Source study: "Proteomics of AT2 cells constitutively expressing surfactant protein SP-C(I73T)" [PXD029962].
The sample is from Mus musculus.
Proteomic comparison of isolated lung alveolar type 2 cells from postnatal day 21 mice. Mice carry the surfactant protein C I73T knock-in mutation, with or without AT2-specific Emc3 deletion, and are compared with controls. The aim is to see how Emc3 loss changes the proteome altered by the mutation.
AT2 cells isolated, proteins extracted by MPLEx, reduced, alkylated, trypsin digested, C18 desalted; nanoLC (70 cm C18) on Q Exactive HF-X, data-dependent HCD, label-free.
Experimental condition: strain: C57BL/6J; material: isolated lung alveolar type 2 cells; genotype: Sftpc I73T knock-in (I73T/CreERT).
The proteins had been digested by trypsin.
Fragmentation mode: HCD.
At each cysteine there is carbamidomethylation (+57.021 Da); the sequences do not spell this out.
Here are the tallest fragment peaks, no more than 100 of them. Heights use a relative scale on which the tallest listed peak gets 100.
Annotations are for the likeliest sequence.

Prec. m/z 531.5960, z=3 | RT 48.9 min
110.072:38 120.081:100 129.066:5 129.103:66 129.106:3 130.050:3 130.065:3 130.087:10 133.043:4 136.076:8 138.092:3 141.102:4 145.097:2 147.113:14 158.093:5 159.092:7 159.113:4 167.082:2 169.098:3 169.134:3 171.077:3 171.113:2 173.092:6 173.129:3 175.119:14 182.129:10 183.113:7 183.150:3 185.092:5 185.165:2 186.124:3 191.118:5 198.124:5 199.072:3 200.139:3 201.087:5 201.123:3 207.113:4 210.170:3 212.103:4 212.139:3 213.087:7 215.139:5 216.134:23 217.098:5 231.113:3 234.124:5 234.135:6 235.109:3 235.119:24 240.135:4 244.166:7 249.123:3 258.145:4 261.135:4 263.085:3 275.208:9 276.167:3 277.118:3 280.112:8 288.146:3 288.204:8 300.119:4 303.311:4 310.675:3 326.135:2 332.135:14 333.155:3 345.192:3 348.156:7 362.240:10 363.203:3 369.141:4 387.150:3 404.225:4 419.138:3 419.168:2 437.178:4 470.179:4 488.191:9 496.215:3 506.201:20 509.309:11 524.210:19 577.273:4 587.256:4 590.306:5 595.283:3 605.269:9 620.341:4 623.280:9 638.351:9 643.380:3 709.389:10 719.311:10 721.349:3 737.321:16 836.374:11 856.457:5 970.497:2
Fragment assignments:
147.113 → y1 +K
275.208 → y2 +K
362.240 → y3 +S
509.309 → y4 +F
638.351 → y5 +E
709.389 → y6 +A
856.457 → y7 +F
970.497 → y8 +N
235.119 → b2 +HP
437.178 → b4 +DS
524.210 → b5 +S
623.280 → b6 +V
737.321 → b7 +N
129.103 → y1-H2O
130.087 → y1-NH3
620.341 → y5-H2O
310.675 → y5-H2O++
332.135 → b3-H2O
419.168 → b4-H2O
506.201 → b5-H2O
605.269 → b6-H2O
719.311 → b7-H2O
496.215 → a5
595.283 → a6
173.092 → int(AE-CO)
185.092 → int(PD-CO)
198.124 → int(SK-H2O)
201.087 → int(AE)
207.113 → int(FS-CO)
213.087 → int(PD)
216.134 → int(SK)
217.098 → int(FS-H2O)
235.109 → int(FS)
249.123 → int(EF-CO)
277.118 → int(EF)
300.119 → int(PDS)
333.155 → int(NFA)
345.192 → int(FSK-H2O)
348.156 → int(FAE)
363.203 → int(FSK)
387.150 → int(PDSS)
110.072 → immonium H
120.081 → immonium F
Top candidate: HPDSSVNFAEFSKK (0.99)
Molecular formula: C71H105N19O23
Theoretical neutral mass: 1591.7631 Da
Precursor mass error: +1.9 ppm
Intensity explained: 67%
Protein: High mobility group protein B2 (Hmgb2, P30681)
Position in protein: 31-44
Order not fixed by the main ion series: H1-P2, D3-S4